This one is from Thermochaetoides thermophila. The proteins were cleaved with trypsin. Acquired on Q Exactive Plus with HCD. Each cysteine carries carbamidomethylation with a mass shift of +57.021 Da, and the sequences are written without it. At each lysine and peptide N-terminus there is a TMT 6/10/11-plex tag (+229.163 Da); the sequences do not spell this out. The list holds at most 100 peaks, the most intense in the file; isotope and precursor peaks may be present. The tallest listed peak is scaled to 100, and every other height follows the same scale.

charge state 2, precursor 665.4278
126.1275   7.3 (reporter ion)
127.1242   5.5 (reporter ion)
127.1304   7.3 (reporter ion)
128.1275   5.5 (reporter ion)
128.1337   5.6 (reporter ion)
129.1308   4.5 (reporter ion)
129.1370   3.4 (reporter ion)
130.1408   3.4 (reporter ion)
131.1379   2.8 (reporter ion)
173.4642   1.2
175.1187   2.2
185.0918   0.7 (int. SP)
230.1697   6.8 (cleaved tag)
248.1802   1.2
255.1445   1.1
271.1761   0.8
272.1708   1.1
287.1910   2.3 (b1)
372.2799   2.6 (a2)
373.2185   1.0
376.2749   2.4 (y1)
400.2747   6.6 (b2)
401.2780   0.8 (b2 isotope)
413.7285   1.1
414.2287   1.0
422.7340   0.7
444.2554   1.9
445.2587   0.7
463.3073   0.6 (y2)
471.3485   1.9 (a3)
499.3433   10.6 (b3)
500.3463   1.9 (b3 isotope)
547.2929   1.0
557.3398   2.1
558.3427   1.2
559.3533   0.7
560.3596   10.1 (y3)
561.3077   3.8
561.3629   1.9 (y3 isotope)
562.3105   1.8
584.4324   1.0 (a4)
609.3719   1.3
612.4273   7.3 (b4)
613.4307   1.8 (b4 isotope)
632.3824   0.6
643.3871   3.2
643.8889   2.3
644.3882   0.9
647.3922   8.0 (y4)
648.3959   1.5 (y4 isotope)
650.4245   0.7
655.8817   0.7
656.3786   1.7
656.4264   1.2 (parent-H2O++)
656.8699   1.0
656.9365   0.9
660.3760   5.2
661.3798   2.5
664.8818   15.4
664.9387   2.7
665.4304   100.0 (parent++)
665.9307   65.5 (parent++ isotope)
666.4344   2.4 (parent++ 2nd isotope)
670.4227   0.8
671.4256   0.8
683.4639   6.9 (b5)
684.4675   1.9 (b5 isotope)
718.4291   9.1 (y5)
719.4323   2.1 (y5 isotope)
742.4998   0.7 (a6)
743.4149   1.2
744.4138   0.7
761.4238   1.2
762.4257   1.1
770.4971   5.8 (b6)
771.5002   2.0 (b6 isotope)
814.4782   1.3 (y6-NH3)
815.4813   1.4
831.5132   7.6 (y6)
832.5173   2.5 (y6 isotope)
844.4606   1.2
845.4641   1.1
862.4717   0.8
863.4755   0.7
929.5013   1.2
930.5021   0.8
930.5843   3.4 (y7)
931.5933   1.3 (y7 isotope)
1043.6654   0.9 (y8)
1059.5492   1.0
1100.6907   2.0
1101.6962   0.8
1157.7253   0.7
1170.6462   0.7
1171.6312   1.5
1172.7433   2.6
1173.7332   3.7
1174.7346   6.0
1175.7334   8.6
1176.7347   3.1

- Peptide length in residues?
  Number of residues: 9.

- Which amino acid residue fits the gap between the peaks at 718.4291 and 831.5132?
  Measured gap 113.0841 versus residue mass 113.0841: a match to leucine or isoleucine (L/I).

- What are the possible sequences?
  GLVIASPSK
Conf.: confident
Close rivals: none found
Likely interfering peptide: TTEVTTAEDGSLIATPR, charge 3, m/z 664.35; its peaks: y1 175.1187, y2 272.1708, y3 373.2185, y4 444.2554, y5 557.3398, b3 561.3077, b4 660.3760, y6 670.4227, b5 761.4238, b6 862.4717, y9 929.5013